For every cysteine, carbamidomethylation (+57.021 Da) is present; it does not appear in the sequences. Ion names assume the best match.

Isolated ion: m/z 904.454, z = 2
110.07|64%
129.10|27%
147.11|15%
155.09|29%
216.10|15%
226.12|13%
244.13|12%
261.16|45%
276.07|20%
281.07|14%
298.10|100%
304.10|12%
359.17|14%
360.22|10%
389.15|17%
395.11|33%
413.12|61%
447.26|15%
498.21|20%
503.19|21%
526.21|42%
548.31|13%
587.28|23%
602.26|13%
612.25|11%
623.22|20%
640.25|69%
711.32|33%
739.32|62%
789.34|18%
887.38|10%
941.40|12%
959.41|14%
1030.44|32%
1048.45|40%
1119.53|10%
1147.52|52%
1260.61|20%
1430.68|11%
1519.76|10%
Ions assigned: 147.11 = y1 +K, 261.16 = y2 +N, 360.22 = y3 +V, 447.26 = y4 +S, 548.31 = y5 +T, 359.17 = b3 +RSD, 587.28 = b5 +LD, 789.34 = b7 +SD, 1048.45 = b10 +TSA, 1147.52 = b11 +V, 1260.61 = b12 +L, 129.10 = y1-H2O, 244.13 = y2-NH3, 959.41 = b9-H2O, 1030.44 = b10-H2O, 1430.68 = b14-H2O, 1119.53 = a11
Sequence: RSDLDSDTSAVLTSVNK, near certain
Modifications: none; Elemental formula: C73H126N22O31; Explained intensity: 35%; Bond coverage: 10 of 16; Order not fixed by the main ion series: R1-D3, L4-D5, S6-D7, T8-A10

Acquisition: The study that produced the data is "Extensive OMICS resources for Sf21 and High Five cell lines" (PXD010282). The study covers Spodoptera frugiperda and Trichoplusia ni. Recorded for this sample: strain: Sf21; material: cells; extract: tryptic peptides, high pH reversed-phase prefractionated; method: MaxQuant Andromeda peak list, HCD FTMS. Enzymatic digestion was performed using trypsin. Multiply charged fragments may be listed at their singly charged m/z, since the data were charge-deconvoluted.